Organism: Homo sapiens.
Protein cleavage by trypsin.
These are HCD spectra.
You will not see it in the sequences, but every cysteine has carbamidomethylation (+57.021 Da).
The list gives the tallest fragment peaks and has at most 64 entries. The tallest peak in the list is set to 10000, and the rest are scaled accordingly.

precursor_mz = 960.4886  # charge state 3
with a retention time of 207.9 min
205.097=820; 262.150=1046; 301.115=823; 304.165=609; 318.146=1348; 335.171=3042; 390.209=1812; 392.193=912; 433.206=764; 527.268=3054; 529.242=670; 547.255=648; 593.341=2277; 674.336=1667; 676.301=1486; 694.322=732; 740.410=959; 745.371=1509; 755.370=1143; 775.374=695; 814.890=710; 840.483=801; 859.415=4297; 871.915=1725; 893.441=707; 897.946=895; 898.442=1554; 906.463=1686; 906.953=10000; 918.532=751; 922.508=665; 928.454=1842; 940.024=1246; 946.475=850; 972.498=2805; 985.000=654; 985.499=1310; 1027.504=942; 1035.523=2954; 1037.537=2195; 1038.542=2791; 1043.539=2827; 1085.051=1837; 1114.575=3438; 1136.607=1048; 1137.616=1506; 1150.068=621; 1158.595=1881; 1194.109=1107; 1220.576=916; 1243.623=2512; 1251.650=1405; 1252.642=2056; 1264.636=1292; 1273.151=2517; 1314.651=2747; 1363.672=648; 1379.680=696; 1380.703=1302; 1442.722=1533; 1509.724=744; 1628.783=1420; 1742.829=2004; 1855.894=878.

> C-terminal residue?
Arginine, i.e. R.

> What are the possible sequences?
1. (carb)-YKGTAFVTLLNGEQAEAAINAFHQSR (prob. 0.95)

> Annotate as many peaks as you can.
y7 859.415 | y10 1114.575 | y4 527.268 | b2 335.171 | y19^2 1035.523 | y9 1043.539 | y8 972.498 | y12 1314.651 | y24^2 1273.151 | y11 1243.623 | y16 1742.829 | y21^2 1158.595 | y17^2 928.454 | y20^2 1085.051 | y3 390.209 | y16^2 871.915 | y5 674.336 | y13 1442.722 | y6 745.371 | b10 1137.616 | y15 1628.783 | b2-NH3 318.146 | y18^2+i 985.499 | y24-NH3^2 1264.636 | y22^2 1194.109 | y2 262.150 | b3 392.193 | y17 1855.894 | internal NGE 301.115 | b6-NH3 694.322 | y15^2 814.890 | b8-H2O 893.441 | y18^2 985.000 | b5-NH3 547.255 | y21-NH3^2 1150.068